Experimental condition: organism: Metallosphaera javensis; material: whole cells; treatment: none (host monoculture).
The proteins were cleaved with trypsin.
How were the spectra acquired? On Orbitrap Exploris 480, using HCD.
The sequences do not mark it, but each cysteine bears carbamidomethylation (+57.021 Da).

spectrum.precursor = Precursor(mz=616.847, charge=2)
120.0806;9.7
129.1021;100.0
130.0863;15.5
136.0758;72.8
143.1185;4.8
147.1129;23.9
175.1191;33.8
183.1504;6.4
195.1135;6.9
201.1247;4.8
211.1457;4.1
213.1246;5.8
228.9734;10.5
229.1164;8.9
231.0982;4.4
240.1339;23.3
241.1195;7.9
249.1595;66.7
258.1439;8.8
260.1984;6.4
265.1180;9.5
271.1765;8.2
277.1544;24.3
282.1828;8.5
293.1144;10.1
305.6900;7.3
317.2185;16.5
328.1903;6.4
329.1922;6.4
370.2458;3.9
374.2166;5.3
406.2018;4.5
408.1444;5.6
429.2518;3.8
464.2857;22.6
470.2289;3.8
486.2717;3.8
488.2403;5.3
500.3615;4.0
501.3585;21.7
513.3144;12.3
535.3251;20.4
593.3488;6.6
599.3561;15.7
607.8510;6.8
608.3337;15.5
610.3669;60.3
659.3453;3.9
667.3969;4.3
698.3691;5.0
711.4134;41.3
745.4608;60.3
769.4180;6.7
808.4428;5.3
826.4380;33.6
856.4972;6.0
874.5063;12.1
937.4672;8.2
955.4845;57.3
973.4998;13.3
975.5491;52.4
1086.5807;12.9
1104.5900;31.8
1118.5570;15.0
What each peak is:
147.1129: y1 +K
260.1984: y2 +L
317.2185: y3 +G
464.2857: y4 +F
535.3251: y5 +A
745.4608: y7 +PI
874.5063: y8 +E
975.5491: y9 +T
1104.5900: y10 +E
258.1439: b2 +KE
488.2403: b4 +TE
698.3691: b6 +PI
769.4180: b7 +A
973.4998: b9 +FG
1086.5807: b10 +L
129.1021: y1-18
130.0863: y1-17
856.4972: y8-18
240.1339: b2-18
241.1195: b2-17
470.2289: b4-18
955.4845: b9-18
607.8510: prec-18^2
608.3337: prec-17^2
282.1828: PIA internal
429.2518: PIAF internal
486.2717: PIAFG internal
599.3561: PIAFGL internal
120.0806: imm. F
Match: KETEPIAFGLK, 0.99
Mods: none; Elemental formula: C57H93N13O17; Matched intensity: 52%; Backbone bonds with an ion: 9 of 10; Precursor neutral mass: 1231.679 Da; Residues the ladder does not order: P5-I6